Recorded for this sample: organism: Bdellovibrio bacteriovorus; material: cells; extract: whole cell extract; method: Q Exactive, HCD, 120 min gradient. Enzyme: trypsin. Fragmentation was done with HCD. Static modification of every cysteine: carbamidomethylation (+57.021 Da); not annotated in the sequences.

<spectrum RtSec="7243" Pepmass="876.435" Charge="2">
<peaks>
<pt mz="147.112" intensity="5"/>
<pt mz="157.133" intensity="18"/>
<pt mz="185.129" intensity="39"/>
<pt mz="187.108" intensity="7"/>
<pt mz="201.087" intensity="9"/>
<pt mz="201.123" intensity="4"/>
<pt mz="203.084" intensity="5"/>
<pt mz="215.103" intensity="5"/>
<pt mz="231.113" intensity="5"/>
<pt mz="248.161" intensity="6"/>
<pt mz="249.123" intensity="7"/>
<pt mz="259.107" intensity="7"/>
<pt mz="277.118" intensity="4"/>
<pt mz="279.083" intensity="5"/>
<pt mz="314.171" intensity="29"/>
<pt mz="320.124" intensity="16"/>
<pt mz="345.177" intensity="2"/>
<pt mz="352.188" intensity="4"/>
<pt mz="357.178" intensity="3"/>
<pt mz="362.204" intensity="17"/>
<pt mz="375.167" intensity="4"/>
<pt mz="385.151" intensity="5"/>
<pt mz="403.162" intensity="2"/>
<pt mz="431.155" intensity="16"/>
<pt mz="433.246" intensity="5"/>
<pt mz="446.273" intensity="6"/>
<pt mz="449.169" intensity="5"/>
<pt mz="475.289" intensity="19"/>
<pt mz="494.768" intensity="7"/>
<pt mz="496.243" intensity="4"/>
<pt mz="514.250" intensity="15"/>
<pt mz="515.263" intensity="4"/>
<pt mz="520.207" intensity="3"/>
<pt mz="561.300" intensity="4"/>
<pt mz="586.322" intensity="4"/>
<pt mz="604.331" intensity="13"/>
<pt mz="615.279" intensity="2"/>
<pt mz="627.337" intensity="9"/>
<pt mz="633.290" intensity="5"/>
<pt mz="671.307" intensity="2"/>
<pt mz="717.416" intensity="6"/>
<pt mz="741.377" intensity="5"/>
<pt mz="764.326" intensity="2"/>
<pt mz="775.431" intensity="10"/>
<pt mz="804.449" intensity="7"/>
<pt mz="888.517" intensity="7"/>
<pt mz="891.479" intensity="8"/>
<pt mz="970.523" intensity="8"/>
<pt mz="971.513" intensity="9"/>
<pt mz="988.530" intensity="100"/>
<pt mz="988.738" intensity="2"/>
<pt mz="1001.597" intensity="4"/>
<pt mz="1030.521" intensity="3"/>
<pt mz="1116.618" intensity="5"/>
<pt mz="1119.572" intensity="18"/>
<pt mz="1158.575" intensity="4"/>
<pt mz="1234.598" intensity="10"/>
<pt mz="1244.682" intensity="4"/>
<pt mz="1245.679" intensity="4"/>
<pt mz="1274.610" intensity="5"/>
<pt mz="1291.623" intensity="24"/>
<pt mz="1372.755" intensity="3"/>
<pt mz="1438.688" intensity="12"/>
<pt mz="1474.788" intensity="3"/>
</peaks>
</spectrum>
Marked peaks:
* 147.112 = y1
* 157.133 = a2
* 185.129 = b2
* 201.087 = AE internal
* 201.123 = SL internal
* 248.161 = y2
* 249.123 = EF-28 internal
* 259.107 = EF-18 internal
* 277.118 = EF internal
* 314.171 = b3
* 320.124 = FGD internal
* 345.177 = y3-17
* 357.178 = EIN internal
* 362.204 = y3
* 403.162 = MPSS internal
* 449.169 = EFGD internal
* 475.289 = y4
* 494.768 = y9(2+)
* 514.250 = PSSLE internal
* 586.322 = y5-18
* 604.331 = y5
* 615.279 = b6-18
* 627.337 = PSSLEI internal
* 633.290 = b6
* 717.416 = y6
* 764.326 = b7
* 804.449 = y7
* 891.479 = y8
* 970.523 = y9-18
* 971.513 = y9-17
* 988.530 = y9
* 1119.572 = y10
* 1234.598 = y11
* 1291.623 = y12
* 1438.688 = y13
Peptide: LAEFGDMPSSLEINTK
Posterior probability: 0.90
Not ruled out: none close
Chemical formula: C76H122N18O27S
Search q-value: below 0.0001
Protein: Pyruvate dehydrogenase E1 component (B9G79_16325, A0A1Z3NC53)
Location: 430-445
Protein's organism: Bdellovibrio bacteriovorus
Precursor neutral mass: 1750.855 Da
Order taken from the database: L1-A2